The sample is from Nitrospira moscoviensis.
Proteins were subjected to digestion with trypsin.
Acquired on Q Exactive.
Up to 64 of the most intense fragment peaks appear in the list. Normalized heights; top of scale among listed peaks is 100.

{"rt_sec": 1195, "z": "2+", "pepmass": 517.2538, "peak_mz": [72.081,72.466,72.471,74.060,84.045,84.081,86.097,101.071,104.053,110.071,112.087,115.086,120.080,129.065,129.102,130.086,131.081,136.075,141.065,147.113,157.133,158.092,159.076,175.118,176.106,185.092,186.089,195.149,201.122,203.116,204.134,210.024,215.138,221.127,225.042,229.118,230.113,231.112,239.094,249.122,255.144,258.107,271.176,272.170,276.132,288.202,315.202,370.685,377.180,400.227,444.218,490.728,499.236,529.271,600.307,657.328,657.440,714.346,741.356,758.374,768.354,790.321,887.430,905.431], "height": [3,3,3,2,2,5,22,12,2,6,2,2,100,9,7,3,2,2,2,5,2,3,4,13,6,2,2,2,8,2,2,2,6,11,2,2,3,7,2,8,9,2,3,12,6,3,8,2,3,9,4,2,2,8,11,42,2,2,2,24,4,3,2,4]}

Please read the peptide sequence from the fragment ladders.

With m/z 517.2538 and charge 2+, the precursor has a neutral mass of 1032.493 Da.

y fragments, read from the C-terminus, starting with one water and one proton (19.018):
y1 175.118: +156.100 = R
y2 272.170: +97.052 = P
y3 400.227: +128.057 = Q
y4 529.271: +129.044 = E
y5 600.307: +71.036 = A
y6 657.328: +57.021 = G
y7 758.374: +101.046 = T
Delta (MH+ - last y): 275.13 = a gap, perhaps F + Q, or K + M(+15.99)

b-ion ladder, read starting at the N-terminus, from a single proton (1.007):
b? 129.065: +128.058 = a gap, perhaps Q, or A + G
b? 276.132: +147.067 = F
b? 377.180: +101.048 = T

Result: [128.058]FTGAEQPR, incomplete where a mass is shown.

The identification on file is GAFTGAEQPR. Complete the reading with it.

128.058 = GA (calculated 128.059)
Its calculated mass is 1032.499 Da, and the precursor gives 1032.493.

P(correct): 99%
Assignments: 74.060 imm T; 84.045 imm E-18; 101.071 a2; 112.087 imm R-17; 120.080 imm F; 129.065 b2; 131.081 int(TG-28); 141.065 int(TG-18); 158.092 y1-17; 159.076 int(TG); 175.118 y1; 221.127 int(FT-28); 230.113 int(TGA); 231.112 int(FT-18); 249.122 int(FT); 255.144 y2-17; 258.107 int(EQ); 272.170 y2; 276.132 b3; 370.685 y7-18^2; 377.180 b4; 400.227 y3; 444.218 y8-18^2; 529.271 y4; 600.307 y5; 657.328 y6; 741.356 y7-17; 758.374 y7; 887.430 y8-18